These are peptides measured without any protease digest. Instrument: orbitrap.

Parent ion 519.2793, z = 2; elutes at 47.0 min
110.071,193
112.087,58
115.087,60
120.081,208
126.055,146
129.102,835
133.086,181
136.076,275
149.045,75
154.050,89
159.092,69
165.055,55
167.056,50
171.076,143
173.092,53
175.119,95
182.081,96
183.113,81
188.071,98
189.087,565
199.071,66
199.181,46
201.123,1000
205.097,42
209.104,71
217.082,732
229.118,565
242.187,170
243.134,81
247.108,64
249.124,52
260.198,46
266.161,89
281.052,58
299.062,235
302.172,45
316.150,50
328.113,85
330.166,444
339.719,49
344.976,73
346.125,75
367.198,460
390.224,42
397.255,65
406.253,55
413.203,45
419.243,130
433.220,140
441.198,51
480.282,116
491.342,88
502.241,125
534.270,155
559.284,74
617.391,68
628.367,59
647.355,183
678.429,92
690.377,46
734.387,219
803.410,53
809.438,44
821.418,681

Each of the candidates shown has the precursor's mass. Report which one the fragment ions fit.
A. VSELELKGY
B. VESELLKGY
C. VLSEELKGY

The answer is VESELLKGY, option B.

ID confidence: 0.98
Peaks accounted for: imm Y (136.076), y1 (182.081), a2 (201.123), b2 (229.118), b3 (316.150), int(ESE-H2O) (328.113), int(SEL) (330.166), int(ESE) (346.125), y3 (367.198), y4 (480.282), y7 (809.438)